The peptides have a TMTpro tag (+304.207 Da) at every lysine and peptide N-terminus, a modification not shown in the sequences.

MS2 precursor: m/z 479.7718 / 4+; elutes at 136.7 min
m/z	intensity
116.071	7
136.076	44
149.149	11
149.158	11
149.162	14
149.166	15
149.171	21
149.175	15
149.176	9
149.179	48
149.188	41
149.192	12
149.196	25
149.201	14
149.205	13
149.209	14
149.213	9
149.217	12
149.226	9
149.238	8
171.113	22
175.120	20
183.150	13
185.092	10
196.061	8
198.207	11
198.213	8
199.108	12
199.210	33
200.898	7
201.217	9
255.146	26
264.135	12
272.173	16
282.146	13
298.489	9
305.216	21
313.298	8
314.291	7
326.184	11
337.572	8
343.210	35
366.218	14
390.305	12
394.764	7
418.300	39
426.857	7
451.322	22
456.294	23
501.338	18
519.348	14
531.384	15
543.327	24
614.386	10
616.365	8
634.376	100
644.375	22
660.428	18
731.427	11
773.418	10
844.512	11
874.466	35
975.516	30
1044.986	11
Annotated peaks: [(175.120, "y1+"), (272.173, "y2+"), (343.210, "y3+"), (456.294, "y4+"), (543.327, "y5+"), (644.375, "y6+"), (773.418, "y7+"), (874.466, "y8+"), (975.516, "y9+"), (418.300, "b1+"), (519.348, "b2+"), (634.376, "b3+"), (731.427, "b4+"), (844.512, "b5+"), (255.146, "y2-NH3+"), (326.184, "y3-NH3+"), (501.338, "b2-H2O+"), (616.365, "b3-H2O+"), (390.305, "a1+"), (171.113, "internal PT-CO"), (199.108, "internal PT"), (305.216, "tag ion")]
Interpretation: LTDPIPTTETSIAPR [firm, 99%]
Elemental formula: C78[13C]7H143N19[15N]2O28
Calculated mass: 1915.0587 Da
Precursor error: -0.3 ppm
Bond coverage: 14 of 14
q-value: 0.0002
Source protein: AP2-associated protein kinase 1 (Aak1, Q3UHJ0)
Location: 353-367
Taxon: Mus musculus
Order taken from the database: none

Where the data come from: The sample is from Mus musculus. Experimental condition: strain: Ts65Dn x B6C3F1 offspring; material: cerebral cortex synaptic fraction; extract: Triton-insoluble synaptic fraction. The sample was digested using trypsin. MS used: Orbitrap Fusion.